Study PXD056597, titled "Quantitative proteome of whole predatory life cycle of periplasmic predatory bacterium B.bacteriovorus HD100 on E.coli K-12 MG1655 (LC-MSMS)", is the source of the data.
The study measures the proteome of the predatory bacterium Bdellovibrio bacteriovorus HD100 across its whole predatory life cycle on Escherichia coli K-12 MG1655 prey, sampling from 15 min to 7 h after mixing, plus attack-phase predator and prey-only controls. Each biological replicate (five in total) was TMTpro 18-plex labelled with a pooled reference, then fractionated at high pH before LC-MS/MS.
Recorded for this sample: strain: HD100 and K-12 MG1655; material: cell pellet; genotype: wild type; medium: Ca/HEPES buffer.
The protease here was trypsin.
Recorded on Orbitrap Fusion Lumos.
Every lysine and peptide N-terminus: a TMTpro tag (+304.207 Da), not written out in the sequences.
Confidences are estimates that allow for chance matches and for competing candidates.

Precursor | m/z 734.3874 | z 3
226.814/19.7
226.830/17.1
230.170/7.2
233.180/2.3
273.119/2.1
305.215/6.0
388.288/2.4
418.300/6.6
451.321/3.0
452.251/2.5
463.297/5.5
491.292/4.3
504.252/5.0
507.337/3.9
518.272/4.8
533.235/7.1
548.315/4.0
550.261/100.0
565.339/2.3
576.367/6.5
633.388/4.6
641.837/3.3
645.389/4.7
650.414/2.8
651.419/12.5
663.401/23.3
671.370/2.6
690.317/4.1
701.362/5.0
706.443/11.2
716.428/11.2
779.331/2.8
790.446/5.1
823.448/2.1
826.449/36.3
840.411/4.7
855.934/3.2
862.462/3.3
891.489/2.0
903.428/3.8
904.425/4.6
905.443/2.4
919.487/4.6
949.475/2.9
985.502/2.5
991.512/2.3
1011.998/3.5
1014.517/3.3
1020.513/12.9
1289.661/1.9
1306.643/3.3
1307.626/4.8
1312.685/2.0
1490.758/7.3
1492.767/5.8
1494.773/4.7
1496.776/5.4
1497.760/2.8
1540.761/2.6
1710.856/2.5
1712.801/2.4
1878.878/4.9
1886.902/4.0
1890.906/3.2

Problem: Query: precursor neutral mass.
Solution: Take the m/z, subtract 1.00728, multiply what remains by 3, and you get 2200.140 Da.

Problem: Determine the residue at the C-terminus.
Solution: That is arginine (R).

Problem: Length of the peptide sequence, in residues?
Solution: It contains 13 residues.

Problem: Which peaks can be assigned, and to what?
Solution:
y4	550.261
b9^2+	826.449
y4-17	533.235
cleaved tag	305.215
a1	463.297
b4	790.446
internal EAK	633.388
b5	919.487
b1	491.292
b2	548.315
y8^2+	641.837
y12^2+	855.934
y6	779.331
y10	1540.761
y12	1710.856
y2-17	273.119
a5	891.489

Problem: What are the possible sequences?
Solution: WGIEEAKNDPYDR
Reliability: high
Alternatives: none

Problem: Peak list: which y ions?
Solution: y4, y6, y8, y10 and y12.